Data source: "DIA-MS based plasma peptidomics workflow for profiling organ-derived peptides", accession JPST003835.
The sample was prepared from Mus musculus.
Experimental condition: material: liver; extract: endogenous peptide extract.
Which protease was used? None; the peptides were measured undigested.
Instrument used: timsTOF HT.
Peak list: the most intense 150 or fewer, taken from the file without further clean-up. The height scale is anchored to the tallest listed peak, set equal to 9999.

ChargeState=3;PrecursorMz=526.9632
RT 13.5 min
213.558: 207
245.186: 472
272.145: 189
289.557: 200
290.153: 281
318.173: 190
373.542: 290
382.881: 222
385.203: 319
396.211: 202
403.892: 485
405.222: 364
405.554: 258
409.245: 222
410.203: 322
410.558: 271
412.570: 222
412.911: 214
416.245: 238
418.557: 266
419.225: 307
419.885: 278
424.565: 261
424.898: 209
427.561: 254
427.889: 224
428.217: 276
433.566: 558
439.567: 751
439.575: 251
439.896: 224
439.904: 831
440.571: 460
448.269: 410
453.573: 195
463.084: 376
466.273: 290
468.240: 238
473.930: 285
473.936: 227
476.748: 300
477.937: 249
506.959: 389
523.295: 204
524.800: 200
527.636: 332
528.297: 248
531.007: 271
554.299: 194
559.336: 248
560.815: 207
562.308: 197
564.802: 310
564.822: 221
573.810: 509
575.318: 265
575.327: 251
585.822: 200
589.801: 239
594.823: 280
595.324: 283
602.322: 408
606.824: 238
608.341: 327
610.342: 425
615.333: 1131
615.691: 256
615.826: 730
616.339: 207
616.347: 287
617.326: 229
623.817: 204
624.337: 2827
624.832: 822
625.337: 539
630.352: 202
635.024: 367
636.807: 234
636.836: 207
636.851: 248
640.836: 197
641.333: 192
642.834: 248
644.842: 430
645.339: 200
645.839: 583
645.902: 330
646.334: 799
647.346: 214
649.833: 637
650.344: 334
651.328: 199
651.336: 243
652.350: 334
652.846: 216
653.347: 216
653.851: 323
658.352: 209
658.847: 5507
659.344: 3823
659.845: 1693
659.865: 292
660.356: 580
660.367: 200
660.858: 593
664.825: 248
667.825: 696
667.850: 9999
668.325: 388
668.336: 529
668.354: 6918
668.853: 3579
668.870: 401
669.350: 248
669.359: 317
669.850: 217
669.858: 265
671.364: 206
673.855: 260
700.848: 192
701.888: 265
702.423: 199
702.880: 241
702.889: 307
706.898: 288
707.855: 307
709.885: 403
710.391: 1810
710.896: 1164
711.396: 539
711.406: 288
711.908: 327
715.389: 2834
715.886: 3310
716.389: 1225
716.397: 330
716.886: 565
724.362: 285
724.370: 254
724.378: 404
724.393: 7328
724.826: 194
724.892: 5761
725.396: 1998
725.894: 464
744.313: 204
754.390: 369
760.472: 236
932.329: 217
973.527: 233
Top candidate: AGPHIKRGNNTTSLL 0.99
PTMs: none
Formula: C67H115N23O21
Precursor error: +2.5 ppm
Share of listed intensity explained: 61%
Protein: Cytochrome b-c1 complex subunit 2, mitochondrial (Uqcrc2, Q9DB77)
Taxon: Mus musculus
Explained peaks:
- 667.850: b13^2
- 724.393: b14^2
- 668.354: b13^2+i
- 724.892: b14^2+i
- 658.847: b13-H2O^2
- 659.344: b13-H2O^2+i
- 668.853: b13^2+2i
- 715.886: b14-NH3^2
- 715.389: b14-H2O^2
- 624.337: b12^2
- 725.396: b14^2+2i
- 659.845: b13-H2O^2+2i
- 716.389: b14-NH3^2+i
- 615.333: b12-H2O^2
- 615.826: b12-NH3^2
- 716.886: b14-NH3^2+2i
- 573.810: b11^2
- 245.186: y2
- 725.894: b14^2+3i
- 668.870: y12-NH3^2
- 405.222: GPHI internal
- 669.359: b13^2+3i
- 564.802: b11-H2O^2
- 466.273: b9^2
- 669.350: b13^2+3i
- 760.472: b7
- 409.245: b8^2
- 523.295: b10^2
- 630.352: y6-H2O